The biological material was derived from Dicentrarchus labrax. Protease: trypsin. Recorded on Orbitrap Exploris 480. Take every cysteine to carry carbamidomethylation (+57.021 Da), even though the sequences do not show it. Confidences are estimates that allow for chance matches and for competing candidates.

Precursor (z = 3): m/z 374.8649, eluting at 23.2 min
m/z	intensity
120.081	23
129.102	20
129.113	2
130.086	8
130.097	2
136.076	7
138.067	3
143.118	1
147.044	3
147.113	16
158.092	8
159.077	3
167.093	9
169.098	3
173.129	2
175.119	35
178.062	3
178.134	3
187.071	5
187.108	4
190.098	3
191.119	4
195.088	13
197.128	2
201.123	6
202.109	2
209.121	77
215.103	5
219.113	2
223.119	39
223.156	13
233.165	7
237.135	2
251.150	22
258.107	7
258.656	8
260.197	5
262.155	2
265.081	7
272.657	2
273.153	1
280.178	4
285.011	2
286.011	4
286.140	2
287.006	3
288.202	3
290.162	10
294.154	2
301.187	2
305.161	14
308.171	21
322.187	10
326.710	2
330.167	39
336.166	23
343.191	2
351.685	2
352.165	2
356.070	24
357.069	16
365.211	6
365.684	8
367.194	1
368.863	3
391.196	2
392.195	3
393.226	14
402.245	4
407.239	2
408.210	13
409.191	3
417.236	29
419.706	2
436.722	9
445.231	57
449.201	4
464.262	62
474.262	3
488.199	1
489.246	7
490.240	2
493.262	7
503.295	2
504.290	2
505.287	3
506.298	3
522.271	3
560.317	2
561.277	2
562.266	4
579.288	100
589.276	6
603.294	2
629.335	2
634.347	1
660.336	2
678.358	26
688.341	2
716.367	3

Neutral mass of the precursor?
1121.573 Da; that is (m/z − 1.00728) times 3.

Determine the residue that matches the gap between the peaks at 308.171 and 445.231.
The step is 137.060; histidine (H) has residue mass 137.059 and matches it.

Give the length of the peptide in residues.
10 amino acid residues.

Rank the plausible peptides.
{"HLGHVDAAFR": "99%"}

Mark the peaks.
120.081 is imm F, 129.113 is imm R, 158.092 is y(1)-NH3+, 159.077 is internal-DA-CO, 167.093 is internal-GH-CO, 175.119 is y(1)+, 187.071 is internal-DA, 187.108 is internal-VD-CO, 191.119 is internal-AF-CO, 195.088 is internal-GH, 215.103 is internal-VD, 219.113 is internal-AF, 223.119 is b(4)++, 223.156 is a(2)+, 237.135 is internal-HV, 251.150 is b(2)+, 258.107 is internal-DAA, 280.178 is a(3)+, 286.140 is internal-VDA, 290.162 is b(3)-H2O+, 294.154 is internal-GHV, 305.161 is y(2)-NH3+, 308.171 is b(3)+, 322.187 is y(2)+, 330.167 is b(6)++, 352.165 is internal-HVD, 365.684 is b(7)++, 368.863 is precursor-H2O+++, 392.195 is b(8)-H2O++, 393.226 is y(3)+, 407.239 is internal-LGHV, 408.210 is y(7)++, 417.236 is a(4)+, 436.722 is y(8)++, 445.231 is b(4)+, 464.262 is y(4)+, 493.262 is y(9)++, 561.277 is y(5)-H2O+, 562.266 is y(5)-NH3+, 579.288 is y(5)+, 678.358 is y(6)+

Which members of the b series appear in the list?
b2, b3, b4, b6 and b7.

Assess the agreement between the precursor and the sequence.
Error in ppm: -0.1 (calculated m/z 374.8650).

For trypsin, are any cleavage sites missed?
It has none.